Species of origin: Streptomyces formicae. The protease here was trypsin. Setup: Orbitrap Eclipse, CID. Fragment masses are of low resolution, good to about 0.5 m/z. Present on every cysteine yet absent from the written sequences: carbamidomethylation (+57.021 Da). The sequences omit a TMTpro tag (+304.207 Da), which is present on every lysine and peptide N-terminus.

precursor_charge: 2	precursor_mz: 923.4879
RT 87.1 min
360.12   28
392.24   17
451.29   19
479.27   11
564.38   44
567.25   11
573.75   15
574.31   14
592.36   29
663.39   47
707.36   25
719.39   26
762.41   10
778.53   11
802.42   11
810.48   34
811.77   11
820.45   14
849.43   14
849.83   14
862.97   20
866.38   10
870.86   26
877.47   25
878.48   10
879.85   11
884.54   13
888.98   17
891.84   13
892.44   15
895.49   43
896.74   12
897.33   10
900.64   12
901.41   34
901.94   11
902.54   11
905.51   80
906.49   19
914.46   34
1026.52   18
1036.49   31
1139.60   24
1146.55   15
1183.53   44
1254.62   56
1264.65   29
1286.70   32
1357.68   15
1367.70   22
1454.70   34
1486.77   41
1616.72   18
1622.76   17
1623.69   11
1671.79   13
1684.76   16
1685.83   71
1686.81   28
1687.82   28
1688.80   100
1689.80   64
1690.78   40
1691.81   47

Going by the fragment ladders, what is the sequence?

The precursor at m/z 923.4879 with charge 2+ has a neutral mass of 1844.961 Da.

y ladder from the C-terminus, baseline water + proton = 19.018:
y ion 360.12: +341.10 = residues not identified by this step
y ion 707.36: +347.24 = residues not identified by this step
y ion 820.45: +113.09 = L/I
y ion 1036.49: +216.04 = perhaps D + T, or E + S (order unknown)
y ion 1183.53: +147.04 = F
y ion 1254.62: +71.09 = A
y ion 1367.70: +113.08 = L/I
y ion 1454.70: +87.00 = S
Beyond the last y ion, up to the whole peptide (MH+): 391.27 = S with the terminal +304.21

b-ion ladder, read starting at the N-terminus, from a single proton (1.007):
b1 392.24: +391.23 = S with the terminal +304.21
b2 479.27: +87.03 = S
b3 592.36: +113.09 = L/I
b4 663.39: +71.03 = A
b5 810.48: +147.09 = F
b7 1026.52: +216.04 = perhaps D + T, or E + S (order unknown)
b8 1139.60: +113.08 = L/I
b9 1286.70: +147.10 = F
b10 1357.68: +70.98 = A
b11 1486.77: +129.09 = E
b13 1671.79: +185.02 = perhaps A + N, or G + Q (order unknown)
Spacing between the final b ion and MH+ minus water: 156.17 = R

These singly charged ions give only part of the sequence: SSLAF<216.04>LFAE<185.02>R. I and L are not distinguished.

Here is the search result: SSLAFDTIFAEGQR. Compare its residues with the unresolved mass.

The gap of 216.04 is DT, calculated 216.075.
The gap of 185.02 is GQ, calculated 185.080.
Its calculated mass is 1844.959 Da, and the precursor gives 1844.961.

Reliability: near certain, 99%
Peak labels:
  360.12 y3
  392.24 b1
  451.29 a2
  479.27 b2
  564.38 a3
  574.31 b3-H2O
  592.36 b3
  663.39 b4
  707.36 y6
  802.42 y7-H2O
  810.48 b5
  820.45 y7
  914.46 prec-H2O^2
  1026.52 b7
  1036.49 y9
  1139.60 b8
  1183.53 y10
  1254.62 y11
  1286.70 b9
  1357.68 b10
  1367.70 y12
  1454.70 y13
  1486.77 b11
  1671.79 b13